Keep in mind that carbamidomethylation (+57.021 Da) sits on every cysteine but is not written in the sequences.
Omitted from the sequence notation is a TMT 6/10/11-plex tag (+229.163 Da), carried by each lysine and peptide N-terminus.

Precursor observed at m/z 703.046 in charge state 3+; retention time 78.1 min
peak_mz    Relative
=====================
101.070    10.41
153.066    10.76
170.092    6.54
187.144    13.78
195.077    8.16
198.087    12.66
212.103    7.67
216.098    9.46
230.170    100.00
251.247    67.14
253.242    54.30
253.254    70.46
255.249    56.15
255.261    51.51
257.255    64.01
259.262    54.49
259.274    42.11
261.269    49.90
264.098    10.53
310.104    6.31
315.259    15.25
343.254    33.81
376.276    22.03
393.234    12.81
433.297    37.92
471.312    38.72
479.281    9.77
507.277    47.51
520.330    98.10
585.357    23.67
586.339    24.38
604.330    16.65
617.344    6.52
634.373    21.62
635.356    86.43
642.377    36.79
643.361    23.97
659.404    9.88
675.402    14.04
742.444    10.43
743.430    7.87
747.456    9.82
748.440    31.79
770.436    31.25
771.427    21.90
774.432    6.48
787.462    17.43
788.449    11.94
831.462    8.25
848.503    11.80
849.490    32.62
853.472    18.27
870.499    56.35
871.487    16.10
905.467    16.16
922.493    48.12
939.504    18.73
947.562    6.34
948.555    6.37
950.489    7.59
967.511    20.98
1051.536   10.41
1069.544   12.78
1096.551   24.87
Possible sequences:
1) LQNGQM[+15.9949]NEVTLNSGK [99%]
Mods: oxidation on M6
Formula: C82[13C]8H153N23[15N]2O30S
Calculated mass: 2106.1145 Da
Cleavages seen: 11 of 14
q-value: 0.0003
Protein: Hemicentin (MGAL_10B047027, A0A8B6FU41)
Location: 473-487
Organism: Mytilus galloprovincialis
Measured neutral mass: 2106.116 Da
Order not fixed by the main ion series: M6-V9
Fragment matches: y1 at 376.276, y2 at 433.297, y3 at 520.330, y4 at 634.373, y5 at 747.456, y6 at 848.503, b1 at 343.254, b2 at 471.312, b3 at 585.357, b4 at 642.377, b5 at 770.436, y4-17 at 617.344, b6-64 at 853.472, b7-64 at 967.511, a1 at 315.259, a5 at 742.444, Q immonium at 101.070, cleaved tag at 230.170

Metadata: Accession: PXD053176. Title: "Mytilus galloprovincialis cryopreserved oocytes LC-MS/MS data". Sample: Mytilus galloprovincialis. Sample conditions: material: oocytes; multiplexed conditions: seawater control, DMSO 1.5 M, ethylene glycol 1.5 M, each cryoprotectant with flash freezing or monitored slow freezing; fraction: 4. Protein digestion was performed with trypsin. Instrument | LTQ Orbitrap Elite.